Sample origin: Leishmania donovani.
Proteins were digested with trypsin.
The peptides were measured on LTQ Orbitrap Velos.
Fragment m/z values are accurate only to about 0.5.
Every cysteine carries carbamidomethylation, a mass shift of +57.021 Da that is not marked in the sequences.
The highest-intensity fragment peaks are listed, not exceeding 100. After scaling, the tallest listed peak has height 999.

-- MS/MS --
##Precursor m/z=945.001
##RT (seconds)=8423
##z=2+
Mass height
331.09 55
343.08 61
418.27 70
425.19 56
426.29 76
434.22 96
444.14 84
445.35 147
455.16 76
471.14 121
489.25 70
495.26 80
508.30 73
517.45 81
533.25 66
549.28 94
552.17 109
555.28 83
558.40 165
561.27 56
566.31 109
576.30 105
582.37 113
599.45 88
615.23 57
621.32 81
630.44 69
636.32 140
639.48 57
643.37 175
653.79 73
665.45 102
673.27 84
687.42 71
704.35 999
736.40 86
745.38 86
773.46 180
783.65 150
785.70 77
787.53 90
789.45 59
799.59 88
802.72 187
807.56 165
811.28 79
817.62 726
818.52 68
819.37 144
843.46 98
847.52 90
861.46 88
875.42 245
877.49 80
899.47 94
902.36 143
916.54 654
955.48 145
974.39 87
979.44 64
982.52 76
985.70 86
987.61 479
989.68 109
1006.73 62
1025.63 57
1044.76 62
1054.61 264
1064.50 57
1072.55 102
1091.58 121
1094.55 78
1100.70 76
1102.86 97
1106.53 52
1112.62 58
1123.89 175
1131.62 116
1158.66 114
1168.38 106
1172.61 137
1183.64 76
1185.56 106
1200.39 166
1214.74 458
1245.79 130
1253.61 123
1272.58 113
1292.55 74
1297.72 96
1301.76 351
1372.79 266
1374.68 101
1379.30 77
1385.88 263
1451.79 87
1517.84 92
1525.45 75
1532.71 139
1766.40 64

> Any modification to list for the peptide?
No.

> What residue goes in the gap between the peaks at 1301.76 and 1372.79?
The interval measures 71.03 and matches alanine (A), residue mass 71.04.

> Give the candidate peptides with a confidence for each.
VEGACASGGLAVISATNALK
Est. probability: 0.99
Close rivals: none in contention

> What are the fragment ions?
445.35 -> y4; 489.25 -> a5; 687.42 -> y7-17; 704.35 -> y7; 789.45 -> b9; 802.72 -> y17^2; 817.62 -> y8; 818.52 -> y8 M+1; 902.36 -> b10; 916.54 -> y9; 955.48 -> b11-18; 987.61 -> y10; 1054.61 -> b12-18; 1072.55 -> b12; 1100.70 -> y11; 1185.56 -> b13; 1214.74 -> y13; 1272.58 -> b14; 1301.76 -> y14; 1372.79 -> y15; 1532.71 -> y16

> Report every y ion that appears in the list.
y4, y7, y8, y9, y10, y11, y13, y14, y15, y16 and y17.

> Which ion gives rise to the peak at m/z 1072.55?
The ion observed at m/z 1072.55 is b12. It represents the first 12 residues (VEGACASGGLAV), charge 1+.